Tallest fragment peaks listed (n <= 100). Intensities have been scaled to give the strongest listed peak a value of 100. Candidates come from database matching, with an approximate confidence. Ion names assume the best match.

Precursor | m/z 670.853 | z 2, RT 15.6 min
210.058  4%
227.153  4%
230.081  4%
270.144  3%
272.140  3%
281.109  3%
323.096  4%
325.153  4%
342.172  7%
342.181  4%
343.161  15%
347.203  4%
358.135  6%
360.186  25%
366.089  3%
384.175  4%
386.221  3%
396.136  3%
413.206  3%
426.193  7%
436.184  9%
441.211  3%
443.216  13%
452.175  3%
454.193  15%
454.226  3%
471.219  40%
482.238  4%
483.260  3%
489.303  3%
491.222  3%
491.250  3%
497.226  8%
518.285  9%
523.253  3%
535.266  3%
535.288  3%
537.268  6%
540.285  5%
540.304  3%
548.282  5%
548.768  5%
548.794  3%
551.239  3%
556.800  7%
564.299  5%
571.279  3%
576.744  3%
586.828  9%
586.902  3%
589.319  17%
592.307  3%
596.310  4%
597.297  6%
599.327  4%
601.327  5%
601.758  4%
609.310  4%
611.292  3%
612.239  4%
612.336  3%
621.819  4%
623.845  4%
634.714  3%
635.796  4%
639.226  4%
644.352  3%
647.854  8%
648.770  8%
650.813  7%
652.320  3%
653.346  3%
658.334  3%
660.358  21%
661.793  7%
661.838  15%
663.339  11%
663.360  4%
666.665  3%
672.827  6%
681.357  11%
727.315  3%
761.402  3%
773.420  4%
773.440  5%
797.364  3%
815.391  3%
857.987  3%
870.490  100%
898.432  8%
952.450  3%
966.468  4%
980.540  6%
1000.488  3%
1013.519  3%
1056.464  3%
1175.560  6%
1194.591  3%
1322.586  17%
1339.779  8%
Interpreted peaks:
mz,ion
325.153,b3-H2O
343.161,b3
358.135,int. DNQ
443.216,int. AELE
454.193,b4-NH3
471.219,b4
518.285,y4
548.282,y10-NH3++
556.800,y10++
589.319,y5
660.358,y6
681.357,b6
773.440,y7
870.490,y8
980.540,y9-H2O
1194.591,b11
Potential peptides: {"LDNQPLAAELEK": "99%"}
Bond coverage: 8 of 11
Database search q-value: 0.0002
Precursor neutral mass: 1339.691 Da
Residues the ladder does not order: L1-D2, E9-E11

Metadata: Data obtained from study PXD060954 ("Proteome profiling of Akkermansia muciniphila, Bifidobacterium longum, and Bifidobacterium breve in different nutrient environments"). This one is from Akkermansia muciniphila ATCC BAA-835. Conditions of this sample: strain: ATCC BAA-835; treatment: monoculture; medium: BHI base medium; material: cell pellet; time: 24 h. Digestion enzyme: trypsin. Spectra from timsTOF Pro.